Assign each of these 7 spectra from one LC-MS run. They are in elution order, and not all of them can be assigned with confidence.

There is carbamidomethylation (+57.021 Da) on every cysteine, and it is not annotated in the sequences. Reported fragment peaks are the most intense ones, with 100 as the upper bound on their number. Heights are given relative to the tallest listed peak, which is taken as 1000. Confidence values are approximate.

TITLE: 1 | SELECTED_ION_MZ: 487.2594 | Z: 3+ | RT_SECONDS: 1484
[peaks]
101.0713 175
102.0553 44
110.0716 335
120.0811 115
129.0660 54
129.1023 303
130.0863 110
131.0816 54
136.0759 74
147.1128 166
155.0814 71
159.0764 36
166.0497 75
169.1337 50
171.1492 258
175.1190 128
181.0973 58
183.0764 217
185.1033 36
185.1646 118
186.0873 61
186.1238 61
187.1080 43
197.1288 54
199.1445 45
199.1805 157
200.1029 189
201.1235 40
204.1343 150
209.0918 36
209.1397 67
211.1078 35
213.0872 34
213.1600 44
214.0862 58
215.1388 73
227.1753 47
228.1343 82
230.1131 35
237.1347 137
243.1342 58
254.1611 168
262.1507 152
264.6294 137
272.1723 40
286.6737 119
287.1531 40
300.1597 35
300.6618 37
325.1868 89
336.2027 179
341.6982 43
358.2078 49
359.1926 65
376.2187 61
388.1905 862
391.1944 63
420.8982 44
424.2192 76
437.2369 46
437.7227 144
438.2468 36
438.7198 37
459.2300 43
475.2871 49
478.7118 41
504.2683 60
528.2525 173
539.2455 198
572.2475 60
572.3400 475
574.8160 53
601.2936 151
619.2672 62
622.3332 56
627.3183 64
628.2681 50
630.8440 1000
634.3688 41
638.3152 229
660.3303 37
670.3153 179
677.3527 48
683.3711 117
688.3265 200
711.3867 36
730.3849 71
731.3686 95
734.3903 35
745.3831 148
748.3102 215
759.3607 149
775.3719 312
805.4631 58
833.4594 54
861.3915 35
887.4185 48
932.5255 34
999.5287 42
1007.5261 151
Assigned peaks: 175.1190 [y1 +R], 262.1507 [y2 +S], 391.1944 [y3 +E], 528.2525 [y4 +H], 264.6294 [y4++], 627.3183 [y5 +V], 1007.5261 [y9], 504.2683 [y9++], 630.8440 [y11++ +PR], 420.8982 [y11+++], 200.1029 [b2 +AQ], 734.3903 [b7], 833.4594 [b8 +V], 932.5255 [b9 +V], 622.3332 [y11-NH3++], 183.0764 [b2-NH3], 805.4631 [a8], 336.2027 [int. VVH], 438.2468 [int. RPPS], 634.3688 [int. PRPPSV], 101.0713 [imm. Q], 102.0553 [imm. E], 110.0716 [imm. H]
Proposed sequence: AQPRPPSVVHESR, high
Elemental formula: C62H102N22O19
Probable second peptide in the scan: SREDLSAQPVQTK [z=3] - 147.1128 [y1], 376.2187 [y3], 475.2871 [y4], 572.3400 [y5], 601.2936 [b5], 688.3265 [b6], 759.3607 [b7], 887.4185 [b8]

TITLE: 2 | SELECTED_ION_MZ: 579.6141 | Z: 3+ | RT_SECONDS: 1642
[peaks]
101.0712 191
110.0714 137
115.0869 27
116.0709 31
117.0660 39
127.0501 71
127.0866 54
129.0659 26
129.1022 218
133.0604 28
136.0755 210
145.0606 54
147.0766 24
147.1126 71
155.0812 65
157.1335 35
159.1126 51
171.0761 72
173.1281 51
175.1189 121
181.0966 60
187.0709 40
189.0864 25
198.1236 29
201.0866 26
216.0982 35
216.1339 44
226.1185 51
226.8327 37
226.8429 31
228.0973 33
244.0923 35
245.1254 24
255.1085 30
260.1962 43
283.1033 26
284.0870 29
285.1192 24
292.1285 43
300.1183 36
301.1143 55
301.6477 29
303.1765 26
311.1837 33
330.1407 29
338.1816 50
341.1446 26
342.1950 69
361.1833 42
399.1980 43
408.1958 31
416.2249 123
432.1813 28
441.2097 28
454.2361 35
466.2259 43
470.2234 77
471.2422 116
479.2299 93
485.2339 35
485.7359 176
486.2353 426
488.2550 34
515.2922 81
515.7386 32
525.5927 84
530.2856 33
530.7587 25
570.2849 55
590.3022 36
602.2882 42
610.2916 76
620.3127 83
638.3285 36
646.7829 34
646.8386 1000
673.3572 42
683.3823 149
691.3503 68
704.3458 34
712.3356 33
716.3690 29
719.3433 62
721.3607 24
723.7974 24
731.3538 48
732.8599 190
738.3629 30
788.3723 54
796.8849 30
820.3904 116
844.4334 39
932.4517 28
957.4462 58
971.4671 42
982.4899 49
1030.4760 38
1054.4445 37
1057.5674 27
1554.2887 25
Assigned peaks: 175.1189 [y1 +R], 303.1765 [y3 +GA], 416.2249 [y4 +P(+15.99)], 683.3823 [y7 +PGL], 342.1950 [y7++], 982.4899 [y10 +P(+15.99)GE], 646.8386 [y13++ +PGR], 704.3458 [y14++ +D], 732.8599 [y15++ +G], 796.8849 [y16++ +Q], 145.0606 [b2 +GS], 330.1407 [b4 +QG], 1054.4445 [b11], 399.1980 [y4-NH3], 638.3285 [y13-NH3++], 788.3723 [y16-NH3++], 127.0501 [b2-H2O], 255.1085 [b3-H2O], 117.0660 [a2], 245.1254 [a3], 300.1183 [int. P(+15.99)GE], 301.1143 [int. QGD], 311.1837 [int. PGR], 341.1446 [int. GEPG], 610.2916 [int. PGRP(+15.99)GE], 101.0712 [imm. Q]
Proposed sequence: GSQGDPGRP(+15.99)GEPGLP(+15.99)GAR, moderate

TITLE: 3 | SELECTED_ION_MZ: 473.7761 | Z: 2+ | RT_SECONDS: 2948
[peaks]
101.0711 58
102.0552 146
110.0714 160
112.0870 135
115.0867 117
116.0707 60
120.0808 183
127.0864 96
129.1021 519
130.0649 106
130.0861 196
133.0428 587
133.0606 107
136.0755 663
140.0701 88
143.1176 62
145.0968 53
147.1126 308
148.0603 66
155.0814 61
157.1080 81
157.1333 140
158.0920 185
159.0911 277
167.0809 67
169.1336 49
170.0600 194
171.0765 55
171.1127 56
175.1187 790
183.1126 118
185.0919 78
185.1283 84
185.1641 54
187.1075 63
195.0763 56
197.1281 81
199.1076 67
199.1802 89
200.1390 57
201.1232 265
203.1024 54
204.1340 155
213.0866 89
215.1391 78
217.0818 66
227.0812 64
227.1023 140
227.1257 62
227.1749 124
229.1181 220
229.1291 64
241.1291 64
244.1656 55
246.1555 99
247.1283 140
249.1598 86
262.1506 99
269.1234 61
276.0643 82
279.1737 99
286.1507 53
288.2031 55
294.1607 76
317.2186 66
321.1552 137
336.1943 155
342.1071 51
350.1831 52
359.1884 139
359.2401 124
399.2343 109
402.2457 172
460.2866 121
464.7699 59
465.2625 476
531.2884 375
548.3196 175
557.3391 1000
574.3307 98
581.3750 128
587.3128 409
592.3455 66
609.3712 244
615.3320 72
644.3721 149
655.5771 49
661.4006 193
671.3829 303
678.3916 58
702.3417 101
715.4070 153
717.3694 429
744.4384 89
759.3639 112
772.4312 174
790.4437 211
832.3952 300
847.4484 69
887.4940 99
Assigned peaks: 175.1187 [y1 +R], 548.3196 [y4 +PLY], 661.4006 [y5 +L], 790.4437 [y6 +E], 286.1507 [b2 +RE], 399.2343 [b3 +L], 609.3712 [b5 +PL], 772.4312 [b6 +Y], 157.1080 [y1-H2O], 158.0920 [y1-NH3], 321.1552 [y2-NH3], 531.2884 [y4-NH3], 644.3721 [y5-NH3], 269.1234 [b2-NH3], 592.3455 [b5-NH3], 581.3750 [a5], 744.4384 [a6], 464.7699 [precursor-H2O++], 465.2625 [precursor-NH3++], 102.0552 [imm. E], 112.0870 [imm. R-NH3], 136.0755 [imm. Y]
Proposed sequence: RELPLYR, very high
Elemental formula: C43H71N13O11

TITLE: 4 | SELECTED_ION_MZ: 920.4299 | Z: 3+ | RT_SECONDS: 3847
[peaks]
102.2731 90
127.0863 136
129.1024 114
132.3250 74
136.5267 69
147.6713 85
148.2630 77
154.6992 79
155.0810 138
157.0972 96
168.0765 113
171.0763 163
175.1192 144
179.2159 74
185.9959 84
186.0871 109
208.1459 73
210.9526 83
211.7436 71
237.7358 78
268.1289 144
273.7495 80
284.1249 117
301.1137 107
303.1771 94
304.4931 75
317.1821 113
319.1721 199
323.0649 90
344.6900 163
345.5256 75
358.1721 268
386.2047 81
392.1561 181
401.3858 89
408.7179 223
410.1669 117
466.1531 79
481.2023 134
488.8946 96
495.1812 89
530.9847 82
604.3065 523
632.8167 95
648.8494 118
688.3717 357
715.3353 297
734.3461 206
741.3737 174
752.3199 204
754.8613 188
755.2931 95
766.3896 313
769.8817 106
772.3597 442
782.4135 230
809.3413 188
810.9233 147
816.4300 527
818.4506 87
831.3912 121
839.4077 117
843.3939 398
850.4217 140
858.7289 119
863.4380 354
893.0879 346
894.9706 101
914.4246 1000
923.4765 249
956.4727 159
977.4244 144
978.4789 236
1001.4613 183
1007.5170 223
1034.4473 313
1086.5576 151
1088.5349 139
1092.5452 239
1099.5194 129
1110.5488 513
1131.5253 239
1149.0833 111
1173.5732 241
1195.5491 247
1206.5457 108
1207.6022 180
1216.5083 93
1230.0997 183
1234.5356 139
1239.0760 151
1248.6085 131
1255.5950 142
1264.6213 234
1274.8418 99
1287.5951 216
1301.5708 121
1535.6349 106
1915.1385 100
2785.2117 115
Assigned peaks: 175.1192 [y1 +R], 319.1721 [y3 +SG], 715.3353 [y7], 358.1721 [y7++], 772.3597 [y8 +G], 843.3939 [y9 +A], 956.4727 [y10 +L], 1110.5488 [y12 +PG], 1207.6022 [y13 +P], 604.3065 [y13++], 1264.6213 [y14 +G], 632.8167 [y14++], 754.8613 [y16++ +PM(+15.99)], 1131.5253 [y24++], 1195.5491 [y26++ +GA], 1239.0760 [y27++ +S], 1287.5951 [y28++ +P], 186.0871 [b2 +QG], 1092.5452 [y12-H2O], 831.3912 [y18-NH3++], 1255.5950 [y28-CH4SO++], 168.0765 [b2-H2O], 410.1669 [b5-NH3], 481.2023 [b6-NH3], 1234.5356 [b14-NH3], 1535.6349 [b17-NH3], 914.4246 [precursor-H2O+++], 268.1289 [int. GPP(+15.99)]
Proposed sequence: QGPSGASGERGPP(+15.99)GPM(+15.99)GPPGLAGPP(+15.99)GESGR, very low or QGPSGASGERGPP(+15.99)GP(+15.99)MGPPGLAGPP(+15.99)GESGR, very low

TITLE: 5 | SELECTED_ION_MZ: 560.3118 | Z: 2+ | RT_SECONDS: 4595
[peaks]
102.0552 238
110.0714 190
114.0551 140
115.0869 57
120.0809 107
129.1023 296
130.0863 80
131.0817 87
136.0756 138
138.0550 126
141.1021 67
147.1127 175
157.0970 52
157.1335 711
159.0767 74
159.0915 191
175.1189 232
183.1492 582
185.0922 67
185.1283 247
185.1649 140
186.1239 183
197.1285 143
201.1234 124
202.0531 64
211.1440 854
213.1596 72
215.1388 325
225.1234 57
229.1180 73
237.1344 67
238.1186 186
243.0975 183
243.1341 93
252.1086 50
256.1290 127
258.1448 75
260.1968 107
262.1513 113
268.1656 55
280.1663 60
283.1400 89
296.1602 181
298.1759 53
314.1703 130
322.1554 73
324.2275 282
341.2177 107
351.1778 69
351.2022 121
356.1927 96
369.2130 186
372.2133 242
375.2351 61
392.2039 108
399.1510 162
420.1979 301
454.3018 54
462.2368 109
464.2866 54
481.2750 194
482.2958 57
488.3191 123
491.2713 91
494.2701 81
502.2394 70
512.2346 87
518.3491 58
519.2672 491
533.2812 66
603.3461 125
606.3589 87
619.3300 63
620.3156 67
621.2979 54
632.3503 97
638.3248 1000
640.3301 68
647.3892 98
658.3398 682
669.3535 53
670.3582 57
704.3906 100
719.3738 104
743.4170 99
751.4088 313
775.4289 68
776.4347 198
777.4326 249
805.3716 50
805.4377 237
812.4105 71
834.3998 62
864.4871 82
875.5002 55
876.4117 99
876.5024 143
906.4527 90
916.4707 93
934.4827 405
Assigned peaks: 356.1927 [y3 +HVT], 638.3248 [y6 +PAN], 751.4088 [y7 +L], 864.4871 [y8 +L], 481.2750 [y9++ +P], 159.0767 [b2 +AS], 256.1290 [b3 +P], 369.2130 [b4 +L], 482.2958 [b5 +L], 102.0552 [y1-H2O], 201.1234 [y2-H2O], 620.3156 [y6-H2O], 621.2979 [y6-NH3], 238.1186 [b3-H2O], 351.2022 [b4-H2O], 464.2866 [b5-H2O], 131.0817 [a2], 341.2177 [a4], 454.3018 [a5], 280.1663 [int. SPL-H2O], 283.1400 [int. PAN], 298.1759 [int. SPL], 324.2275 [int. PLL], 351.1778 [int. NHV], 420.1979 [int. PANH], 519.2672 [int. PANHV], 606.3589 [int. PLLPAN], 110.0714 [imm. H]
Proposed sequence: ASPLLPANHVT, very high
Elemental formula: C50H82N14O15

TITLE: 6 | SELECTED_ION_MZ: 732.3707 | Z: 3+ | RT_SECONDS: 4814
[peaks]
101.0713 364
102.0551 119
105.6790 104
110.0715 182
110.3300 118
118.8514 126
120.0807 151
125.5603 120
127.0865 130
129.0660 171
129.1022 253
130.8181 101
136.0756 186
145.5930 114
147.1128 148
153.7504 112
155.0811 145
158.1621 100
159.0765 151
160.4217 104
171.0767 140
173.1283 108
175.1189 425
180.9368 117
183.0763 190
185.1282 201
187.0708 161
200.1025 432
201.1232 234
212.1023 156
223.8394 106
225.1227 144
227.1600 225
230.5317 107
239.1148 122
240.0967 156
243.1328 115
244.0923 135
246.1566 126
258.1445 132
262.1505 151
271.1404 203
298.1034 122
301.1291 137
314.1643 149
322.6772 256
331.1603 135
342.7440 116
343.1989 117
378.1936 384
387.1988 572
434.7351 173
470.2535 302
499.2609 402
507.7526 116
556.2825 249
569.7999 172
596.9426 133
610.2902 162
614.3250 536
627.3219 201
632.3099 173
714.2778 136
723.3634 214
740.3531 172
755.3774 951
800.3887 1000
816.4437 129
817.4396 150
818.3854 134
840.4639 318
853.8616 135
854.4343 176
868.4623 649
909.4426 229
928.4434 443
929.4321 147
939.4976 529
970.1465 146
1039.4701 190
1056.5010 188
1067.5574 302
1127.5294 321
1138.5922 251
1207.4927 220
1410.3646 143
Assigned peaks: 175.1189 [y1 +R], 387.1988 [y3 +PD], 614.3250 [y6 +GGL], 800.3887 [y8 +GE], 928.4434 [y9 +Q], 1056.5010 [y10 +Q], 1127.5294 [y11 +A], 499.2609 [b4], 627.3219 [b5 +Q], 314.1643 [b5++], 755.3774 [b6 +Q], 378.1936 [b6++], 868.4623 [b7 +I], 434.7351 [b7++], 939.4976 [b8 +A], 470.2535 [b8++], 1067.5574 [b9 +Q], 1138.5922 [b10 +A], 569.7999 [b10++], 1039.4701 [y10-NH3], 610.2902 [b5-NH3], 840.4639 [a7], 159.0765 [int. GE-CO], 185.1282 [int. IA], 187.0708 [int. GE], 200.1025 [int. AQ], 244.0923 [int. GEG], 271.1404 [int. AQA], 101.0713 [imm. Q], 102.0551 [imm. E]
Proposed sequence: RDVQQQIAQAQQGEGGLPDR with an M+1 precursor, very high
Elemental formula: C89H148N32O33

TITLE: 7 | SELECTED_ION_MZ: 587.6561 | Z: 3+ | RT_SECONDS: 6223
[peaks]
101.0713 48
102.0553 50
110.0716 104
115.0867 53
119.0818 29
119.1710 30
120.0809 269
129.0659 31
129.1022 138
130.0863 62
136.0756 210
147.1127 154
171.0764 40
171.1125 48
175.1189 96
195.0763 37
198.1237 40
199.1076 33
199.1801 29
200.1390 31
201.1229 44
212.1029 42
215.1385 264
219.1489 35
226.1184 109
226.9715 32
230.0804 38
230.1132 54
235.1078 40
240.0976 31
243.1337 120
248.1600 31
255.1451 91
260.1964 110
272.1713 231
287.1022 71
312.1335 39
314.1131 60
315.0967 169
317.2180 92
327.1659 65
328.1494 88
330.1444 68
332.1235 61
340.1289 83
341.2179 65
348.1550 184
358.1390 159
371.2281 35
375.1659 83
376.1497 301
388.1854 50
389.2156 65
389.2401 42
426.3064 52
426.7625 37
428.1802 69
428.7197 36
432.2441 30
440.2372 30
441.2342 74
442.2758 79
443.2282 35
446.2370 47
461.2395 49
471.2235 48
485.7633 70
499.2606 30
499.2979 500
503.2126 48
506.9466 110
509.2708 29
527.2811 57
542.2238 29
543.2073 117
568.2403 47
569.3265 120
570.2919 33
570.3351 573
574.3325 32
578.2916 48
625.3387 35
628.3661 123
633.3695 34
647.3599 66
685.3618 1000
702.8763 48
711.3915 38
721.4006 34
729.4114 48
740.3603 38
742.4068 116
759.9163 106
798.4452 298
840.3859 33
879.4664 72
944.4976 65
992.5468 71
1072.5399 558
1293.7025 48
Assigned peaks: 147.1127 [y1 +K], 260.1964 [y2 +I], 317.2180 [y3 +G], 432.2441 [y4 +D], 628.3661 [y6 +PV], 742.4068 [y7 +N], 879.4664 [y8 +H], 440.2372 [y8++], 992.5468 [y9 +I], 1293.7025 [y12 +TTV], 647.3599 [y12++], 711.3915 [y13++ +Q], 759.9163 [y14++ +P], 506.9466 [y14+++], 243.1337 [b2 +LE], 129.1022 [y1-H2O], 130.0863 [y1-NH3], 702.8763 [y13-NH3++], 215.1385 [a2], 101.0713 [imm. Q], 102.0553 [imm. E], 110.0716 [imm. H]
Proposed sequence: LEPQTTVIHNPVDGIK, very high
Elemental formula: C78H129N21O25

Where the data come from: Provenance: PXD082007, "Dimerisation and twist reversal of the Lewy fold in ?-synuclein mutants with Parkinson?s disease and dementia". Source organism: Homo sapiens. Conditions of this sample: material: brain; extract: sarkosyl-insoluble fraction; clinical group: Parkinson's disease; method: label-free LC-MS/MS, Q Exactive Plus. The peptides result from digestion with trypsin. Fragment ions were generated by HCD.